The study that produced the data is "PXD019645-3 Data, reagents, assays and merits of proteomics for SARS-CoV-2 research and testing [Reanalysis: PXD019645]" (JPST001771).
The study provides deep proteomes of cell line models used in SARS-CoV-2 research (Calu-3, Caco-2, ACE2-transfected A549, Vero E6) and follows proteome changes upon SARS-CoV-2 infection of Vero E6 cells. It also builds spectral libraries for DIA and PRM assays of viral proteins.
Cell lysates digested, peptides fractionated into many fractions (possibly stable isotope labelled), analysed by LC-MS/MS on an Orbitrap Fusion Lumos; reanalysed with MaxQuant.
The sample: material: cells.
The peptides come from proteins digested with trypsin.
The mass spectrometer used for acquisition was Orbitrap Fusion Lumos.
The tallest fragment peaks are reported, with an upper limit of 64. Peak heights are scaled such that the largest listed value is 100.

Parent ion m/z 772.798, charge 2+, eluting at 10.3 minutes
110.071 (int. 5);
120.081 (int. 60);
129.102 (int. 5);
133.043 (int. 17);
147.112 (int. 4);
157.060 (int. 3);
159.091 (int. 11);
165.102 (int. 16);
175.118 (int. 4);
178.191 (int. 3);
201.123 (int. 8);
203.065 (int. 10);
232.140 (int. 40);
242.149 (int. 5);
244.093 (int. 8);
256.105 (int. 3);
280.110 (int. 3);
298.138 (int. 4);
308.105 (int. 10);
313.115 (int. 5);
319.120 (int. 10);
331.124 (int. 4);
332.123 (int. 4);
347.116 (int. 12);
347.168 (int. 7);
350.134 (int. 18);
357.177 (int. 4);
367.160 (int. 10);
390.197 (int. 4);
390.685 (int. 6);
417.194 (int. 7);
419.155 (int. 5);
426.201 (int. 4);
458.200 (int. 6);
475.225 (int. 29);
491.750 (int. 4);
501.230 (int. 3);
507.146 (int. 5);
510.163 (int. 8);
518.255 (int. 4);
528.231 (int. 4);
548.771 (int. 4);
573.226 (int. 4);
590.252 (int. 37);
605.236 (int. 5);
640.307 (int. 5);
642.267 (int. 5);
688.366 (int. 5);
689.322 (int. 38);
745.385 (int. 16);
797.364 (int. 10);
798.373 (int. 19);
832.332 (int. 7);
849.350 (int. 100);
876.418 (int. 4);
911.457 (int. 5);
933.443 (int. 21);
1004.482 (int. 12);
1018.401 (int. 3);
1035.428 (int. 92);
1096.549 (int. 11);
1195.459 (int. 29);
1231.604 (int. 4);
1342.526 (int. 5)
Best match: SDFC[Carbamidomethyl]WC[Carbamidomethyl]VDQDGR, 99%
PTMs: carbamidomethylation on C4 and carbamidomethylation on C6; Molecular formula: C63H89N19O23S2; Calculated monoisotopic mass: 1543.5820 Da; Cleavages seen: 10 of 11; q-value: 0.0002; Order not fixed by the main ion series: S1-D2
Fragment ions:
120.081 imm F
133.043 imm C(cam)
159.091 imm W
175.118 y1+
203.065 b2+
232.140 y2+
244.093 internal DQ
280.110 internal FC[Carbamidomethyl]-CO
308.105 internal FC[Carbamidomethyl]
319.120 internal C[Carbamidomethyl]W-CO
332.123 b3-H2O+
347.116 internal C[Carbamidomethyl]W
347.168 y3+
350.134 b3+
458.200 y4-NH3+
475.225 y4+
507.146 internal C[Carbamidomethyl]WC[Carbamidomethyl]
510.163 b4+
573.226 y5-NH3+
590.252 y5+
689.322 y6+
849.350 y7+
1018.401 y8-NH3+
1035.428 y8+
1195.459 y9+
1342.526 y10+